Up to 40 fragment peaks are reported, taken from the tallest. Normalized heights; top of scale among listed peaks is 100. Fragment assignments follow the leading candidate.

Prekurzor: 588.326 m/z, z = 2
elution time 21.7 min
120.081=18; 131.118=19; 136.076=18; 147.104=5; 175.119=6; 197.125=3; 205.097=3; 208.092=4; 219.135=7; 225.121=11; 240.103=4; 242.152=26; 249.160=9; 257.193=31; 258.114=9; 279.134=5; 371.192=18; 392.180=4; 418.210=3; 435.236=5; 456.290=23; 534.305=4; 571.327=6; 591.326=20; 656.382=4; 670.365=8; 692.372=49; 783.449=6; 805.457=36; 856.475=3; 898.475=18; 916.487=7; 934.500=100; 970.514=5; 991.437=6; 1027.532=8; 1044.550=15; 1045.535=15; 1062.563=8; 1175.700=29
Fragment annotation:
mz,ion
279.134,y2
435.236,y3
534.305,y4
591.326,y5
692.372,y6
805.457,y7
934.500,y8
1062.563,y9
242.152,b2
371.192,b3
418.210,y3-NH3
916.487,y8-H2O
1044.550,y9-H2O
1045.535,y9-NH3
225.121,b2-NH3
136.076,Y immonium
Best match: IQEITGVRPY
Certainty: firm, 99%
Formula: C53H86N14O16; Calculated monoisotopic mass: 1174.6346 Da; Share of listed intensity explained: 59%; Backbone bonds with an ion: 8 of 9; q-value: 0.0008; Order not fixed by the main ion series: P9-Y10

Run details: The proteins underwent trypsin digestion.